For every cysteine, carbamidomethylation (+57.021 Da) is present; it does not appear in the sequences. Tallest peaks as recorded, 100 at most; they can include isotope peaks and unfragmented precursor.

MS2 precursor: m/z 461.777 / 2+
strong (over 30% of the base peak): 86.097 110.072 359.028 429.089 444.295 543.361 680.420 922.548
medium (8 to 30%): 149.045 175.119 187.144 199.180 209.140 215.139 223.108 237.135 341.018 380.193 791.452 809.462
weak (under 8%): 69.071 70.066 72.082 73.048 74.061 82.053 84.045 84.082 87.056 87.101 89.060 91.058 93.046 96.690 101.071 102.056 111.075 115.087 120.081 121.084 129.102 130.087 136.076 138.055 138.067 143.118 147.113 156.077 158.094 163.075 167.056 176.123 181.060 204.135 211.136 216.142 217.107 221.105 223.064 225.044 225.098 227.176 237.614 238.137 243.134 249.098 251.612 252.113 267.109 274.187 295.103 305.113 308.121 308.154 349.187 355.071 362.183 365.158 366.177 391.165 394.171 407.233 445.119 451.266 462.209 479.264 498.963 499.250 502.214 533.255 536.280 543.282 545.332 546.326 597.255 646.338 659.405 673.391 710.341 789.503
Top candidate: IEHVGIVR [99%]
Mods: none
Formula: C41H71N13O11
Calculated mass: 921.5396 Da
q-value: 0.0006
Stretches of unproven order: none
Matched peaks:
175.119: y1
274.187: y2
444.295: y4
543.361: y5
680.420: y6
809.462: y7
243.134: b2
380.193: b3
479.264: b4
536.280: b5
158.094: y1-NH3
791.452: y7-H2O
362.183: b3-H2O
215.139: a2
451.266: a4
922.548: parent
209.140: int(HV-CO)
237.135: int(HV)
249.098: int(EH-H2O)
267.109: int(EH)
366.177: int(EHV)
72.082: imm V
84.045: imm E-H2O
86.097: imm L/I
102.056: imm E
110.072: imm H
87.101: imm L/I iso1
111.075: imm H iso1
176.123: y1 iso1
216.142: a2 iso1
238.137: int(HV) iso1

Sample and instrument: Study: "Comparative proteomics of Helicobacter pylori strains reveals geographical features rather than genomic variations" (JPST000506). Recorded for this sample: organism: Helicobacter pylori. The proteins had been digested by trypsin.